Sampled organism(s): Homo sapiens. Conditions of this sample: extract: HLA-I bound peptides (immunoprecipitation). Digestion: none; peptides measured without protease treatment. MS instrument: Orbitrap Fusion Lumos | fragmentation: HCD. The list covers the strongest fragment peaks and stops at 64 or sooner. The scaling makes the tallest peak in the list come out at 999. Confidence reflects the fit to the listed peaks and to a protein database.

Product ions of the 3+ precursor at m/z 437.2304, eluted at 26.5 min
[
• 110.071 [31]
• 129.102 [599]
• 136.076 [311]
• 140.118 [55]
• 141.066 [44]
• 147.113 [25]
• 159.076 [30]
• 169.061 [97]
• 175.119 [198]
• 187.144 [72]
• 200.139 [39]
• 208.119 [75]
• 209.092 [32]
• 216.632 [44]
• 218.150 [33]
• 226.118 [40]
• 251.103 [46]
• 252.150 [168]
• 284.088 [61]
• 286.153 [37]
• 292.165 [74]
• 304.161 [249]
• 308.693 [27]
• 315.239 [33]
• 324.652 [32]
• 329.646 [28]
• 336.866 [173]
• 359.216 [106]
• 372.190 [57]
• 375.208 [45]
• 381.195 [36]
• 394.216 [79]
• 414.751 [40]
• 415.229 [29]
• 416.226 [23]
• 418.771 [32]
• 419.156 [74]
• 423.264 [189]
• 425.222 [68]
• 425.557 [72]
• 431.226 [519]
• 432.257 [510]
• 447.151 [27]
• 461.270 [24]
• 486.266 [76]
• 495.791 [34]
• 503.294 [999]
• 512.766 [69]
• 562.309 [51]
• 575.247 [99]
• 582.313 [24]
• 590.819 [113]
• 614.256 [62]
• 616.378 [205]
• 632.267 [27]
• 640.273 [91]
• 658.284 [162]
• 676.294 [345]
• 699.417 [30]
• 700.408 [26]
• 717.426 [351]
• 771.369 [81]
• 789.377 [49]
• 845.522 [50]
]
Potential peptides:
- EGDYKTIAKER (prob. 99%)
Mods: none
Elemental formula: C56H92N16O20
Calculated mass: 1308.6674 Da
Error: +1.5 ppm
Share of listed intensity explained: 73%
Cleavages seen: 10 of 10
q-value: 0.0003
From protein: Endophilin-B1 (SH3GLB1, Q9Y371)
Precursor neutral mass: 1308.669 Da
Marked peaks: 136.076 [immonium Y]; 159.076 [a2]; 169.061 [b2-H2O]; 175.119 [y1]; 200.139 [internal-AK]; 208.119 [y3-NH3 2+]; 216.632 [y3 2+]; 252.150 [y4 2+]; 284.088 [b3-H2O]; 286.153 [y2-H2O]; 292.165 [internal-YK]; 304.161 [y2]; 308.693 [y5 2+]; 336.866 [y8 3+]; 359.216 [y6 2+]; 375.208 [y9 3+]; 394.216 [y10 3+]; 414.751 [y7-NH3 2+]; 415.229 [y3-NH3]; 423.264 [y7 2+]; 431.226 [prec-H2O 3+]; 432.257 [y3]; 447.151 [b4-H2O]; 486.266 [y4-NH3]; 495.791 [y8-H2O 2+]; 503.294 [y4]; 562.309 [y9 2+]; 575.247 [b5-H2O]; 590.819 [y10 2+]; 616.378 [y5]; 676.294 [b6-H2O]; 699.417 [y6-H2O]; 717.426 [y6]; 789.377 [b7-H2O]; 845.522 [y7]